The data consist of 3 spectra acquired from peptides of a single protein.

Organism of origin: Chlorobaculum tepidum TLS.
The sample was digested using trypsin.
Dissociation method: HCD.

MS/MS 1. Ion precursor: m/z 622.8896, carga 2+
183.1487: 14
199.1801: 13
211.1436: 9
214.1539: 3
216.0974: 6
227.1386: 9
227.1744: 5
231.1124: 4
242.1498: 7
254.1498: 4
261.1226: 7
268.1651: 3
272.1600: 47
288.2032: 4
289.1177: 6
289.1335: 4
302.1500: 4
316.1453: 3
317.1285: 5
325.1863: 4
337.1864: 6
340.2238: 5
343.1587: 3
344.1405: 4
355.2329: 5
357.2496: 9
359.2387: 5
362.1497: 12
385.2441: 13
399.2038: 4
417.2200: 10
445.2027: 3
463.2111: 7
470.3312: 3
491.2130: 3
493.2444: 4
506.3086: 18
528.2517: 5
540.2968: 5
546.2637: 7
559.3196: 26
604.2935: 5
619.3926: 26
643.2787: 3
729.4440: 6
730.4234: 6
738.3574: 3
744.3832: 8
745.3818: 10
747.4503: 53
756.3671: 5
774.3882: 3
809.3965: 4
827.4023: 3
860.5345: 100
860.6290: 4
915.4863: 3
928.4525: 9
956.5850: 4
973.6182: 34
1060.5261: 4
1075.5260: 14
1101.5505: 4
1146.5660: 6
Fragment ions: 199.1801 internal-LI-28, 214.1539 internal-LQ-28, 227.1744 internal-LI, 242.1498 internal-LQ, 254.1498 b3-18, 272.1600 b3, 288.2032 y2, 355.2329 internal-ILQ, 357.2496 a4, 359.2387 y3, 385.2441 b4, 506.3086 y4, 619.3926 y5, 730.4234 y6-17, 747.4503 y6, 860.5345 y7, 956.5850 y8-17, 973.6182 y8
Suggested sequence: TGLILQIFAIR 99%

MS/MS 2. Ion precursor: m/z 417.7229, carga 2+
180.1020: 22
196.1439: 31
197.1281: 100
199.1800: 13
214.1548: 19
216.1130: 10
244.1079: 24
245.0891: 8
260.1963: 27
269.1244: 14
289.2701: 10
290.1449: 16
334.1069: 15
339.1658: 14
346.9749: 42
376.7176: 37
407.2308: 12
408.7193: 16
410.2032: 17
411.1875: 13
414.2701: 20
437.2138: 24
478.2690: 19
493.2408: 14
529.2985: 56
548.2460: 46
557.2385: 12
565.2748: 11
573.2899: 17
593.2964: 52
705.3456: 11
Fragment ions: 214.1548 a2, 260.1963 y2, 334.1069 internal-DAM[Oxidation], 339.1658 b3-18, 407.2308 y3, 408.7193 parent-18^2, 410.2032 b4-18, 411.1875 b4-17, 414.2701 y4-64, 478.2690 y4, 529.2985 y5-64, 557.2385 b5-18, 593.2964 y5
Suggested sequence: QIDAM[Oxidation]LK 99%

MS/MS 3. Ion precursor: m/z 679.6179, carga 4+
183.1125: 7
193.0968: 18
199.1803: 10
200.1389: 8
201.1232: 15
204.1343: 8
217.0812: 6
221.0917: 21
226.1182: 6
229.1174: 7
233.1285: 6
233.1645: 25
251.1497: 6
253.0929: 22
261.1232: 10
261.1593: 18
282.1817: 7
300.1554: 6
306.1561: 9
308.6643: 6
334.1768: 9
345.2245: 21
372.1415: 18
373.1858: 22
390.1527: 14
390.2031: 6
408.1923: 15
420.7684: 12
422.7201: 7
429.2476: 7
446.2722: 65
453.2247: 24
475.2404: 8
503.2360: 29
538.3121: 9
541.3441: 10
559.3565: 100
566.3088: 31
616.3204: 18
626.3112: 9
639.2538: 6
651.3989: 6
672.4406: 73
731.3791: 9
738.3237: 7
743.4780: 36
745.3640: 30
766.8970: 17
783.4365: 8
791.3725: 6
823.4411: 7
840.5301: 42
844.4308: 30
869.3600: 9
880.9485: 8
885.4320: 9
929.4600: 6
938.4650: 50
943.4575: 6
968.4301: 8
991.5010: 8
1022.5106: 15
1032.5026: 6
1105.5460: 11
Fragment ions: 201.1232 internal-EV-28, 229.1174 internal-EV, 251.1497 internal-HI, 253.0929 b2, 282.1817 internal-PAI, 300.1554 internal-IDA, 308.6643 b5^2, 345.2245 y3, 372.1415 b3-18, 373.1858 b6^2, 390.1527 b3, 420.7684 y8^2, 422.7201 b7^2, 429.2476 y4-17, 446.2722 y4, 475.2404 a4, 503.2360 b4, 541.3441 y5-18, 559.3565 y5, 616.3204 b5, 672.4406 y6, 731.3791 b12^2, 743.4780 y7, 745.3640 b6, 766.8970 b13^2, 823.4411 b14^2, 840.5301 y8, 844.4308 b7, 880.9485 b15^2, 929.4600 b16-18^2, 938.4650 b16^2, 991.5010 b8, 1022.5106 b18^2, 1105.5460 b9
Suggested sequence: HDHIIEVFNKIDALDDPAILTGLR 99%

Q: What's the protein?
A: GTPase HflX (hflX, Q8KCN0).

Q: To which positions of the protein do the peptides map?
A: TGLILQIFAIR (110-120), HDHIIEVFNKIDALDDPAILTGLR (314-337), QIDAMLK (416-422).

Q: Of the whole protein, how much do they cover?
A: 42 of 441 residues (10%).